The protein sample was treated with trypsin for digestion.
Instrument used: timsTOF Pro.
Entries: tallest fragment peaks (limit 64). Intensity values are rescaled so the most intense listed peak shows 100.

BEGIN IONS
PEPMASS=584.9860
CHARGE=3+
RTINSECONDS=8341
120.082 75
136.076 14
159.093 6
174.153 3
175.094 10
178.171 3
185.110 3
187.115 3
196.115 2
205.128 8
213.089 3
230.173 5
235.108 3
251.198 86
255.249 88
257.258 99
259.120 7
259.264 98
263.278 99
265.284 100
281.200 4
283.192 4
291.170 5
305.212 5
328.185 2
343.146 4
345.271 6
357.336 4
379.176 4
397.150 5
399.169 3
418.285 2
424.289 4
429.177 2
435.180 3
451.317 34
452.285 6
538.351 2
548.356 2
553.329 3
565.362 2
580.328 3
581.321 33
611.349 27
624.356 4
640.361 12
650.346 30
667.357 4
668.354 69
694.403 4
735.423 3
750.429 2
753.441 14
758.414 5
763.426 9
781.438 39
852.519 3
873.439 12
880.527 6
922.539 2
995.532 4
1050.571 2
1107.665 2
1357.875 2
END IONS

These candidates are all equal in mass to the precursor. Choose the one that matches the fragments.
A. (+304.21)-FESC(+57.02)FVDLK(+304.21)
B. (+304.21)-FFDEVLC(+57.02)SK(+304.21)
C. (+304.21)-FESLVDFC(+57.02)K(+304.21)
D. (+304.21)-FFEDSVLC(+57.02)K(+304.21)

The answer is C.

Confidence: very high
Assigned peaks:
120.082  imm(F)
668.354  b3
781.438  b4
451.317  y1
581.321  b2
650.346  b3-H2O
611.349  y2
753.441  a4
640.361  a3
873.439  y4
763.426  b4-H2O
452.285  b1
758.414  y3
305.212  cleaved tag
424.289  a1
995.532  b6
553.329  a2
328.185  int. LVD